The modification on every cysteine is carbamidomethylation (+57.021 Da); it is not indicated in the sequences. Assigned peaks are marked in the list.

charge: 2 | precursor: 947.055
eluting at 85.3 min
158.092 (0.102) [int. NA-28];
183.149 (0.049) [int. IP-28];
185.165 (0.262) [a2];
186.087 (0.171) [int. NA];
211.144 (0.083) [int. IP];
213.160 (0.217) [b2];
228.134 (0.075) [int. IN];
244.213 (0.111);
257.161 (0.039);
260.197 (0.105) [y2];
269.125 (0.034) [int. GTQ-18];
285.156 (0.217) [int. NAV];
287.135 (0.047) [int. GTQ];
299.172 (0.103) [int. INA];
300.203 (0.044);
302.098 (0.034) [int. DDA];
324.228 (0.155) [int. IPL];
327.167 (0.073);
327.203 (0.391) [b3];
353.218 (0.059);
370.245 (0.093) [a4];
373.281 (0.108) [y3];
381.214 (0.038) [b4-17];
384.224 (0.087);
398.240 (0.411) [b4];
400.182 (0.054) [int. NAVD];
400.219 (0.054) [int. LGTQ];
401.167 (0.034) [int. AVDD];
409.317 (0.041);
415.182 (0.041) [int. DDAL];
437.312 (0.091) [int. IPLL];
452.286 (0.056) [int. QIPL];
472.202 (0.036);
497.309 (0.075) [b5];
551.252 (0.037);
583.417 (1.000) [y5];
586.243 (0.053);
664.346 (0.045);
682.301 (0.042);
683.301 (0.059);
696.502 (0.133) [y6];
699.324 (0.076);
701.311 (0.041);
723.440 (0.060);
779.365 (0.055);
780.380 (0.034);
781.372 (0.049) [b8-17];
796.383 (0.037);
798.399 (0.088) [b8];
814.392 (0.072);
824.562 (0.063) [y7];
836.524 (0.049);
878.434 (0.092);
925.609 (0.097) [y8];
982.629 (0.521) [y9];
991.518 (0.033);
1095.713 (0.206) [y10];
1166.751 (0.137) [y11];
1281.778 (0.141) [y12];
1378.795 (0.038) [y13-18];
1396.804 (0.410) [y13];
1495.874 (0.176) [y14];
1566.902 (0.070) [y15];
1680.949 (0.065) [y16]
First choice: VINAVDDALGTQIPLLLK
Confidence: very strong, 99%
Molecular formula: C86H149N21O26
Calculated mass: 1892.0983 Da
Explained intensity: 83%
Bond coverage: 14 of 17
Measured neutral mass: 1892.095 Da

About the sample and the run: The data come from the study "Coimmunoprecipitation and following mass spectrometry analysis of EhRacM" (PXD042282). The sample was prepared from Entamoeba histolytica HM-1:IMSS. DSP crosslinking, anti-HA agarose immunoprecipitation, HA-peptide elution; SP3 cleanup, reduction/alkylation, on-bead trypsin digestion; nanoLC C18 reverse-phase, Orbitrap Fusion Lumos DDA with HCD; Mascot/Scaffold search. Digest: trypsin. Source instrument: Orbitrap Fusion Lumos.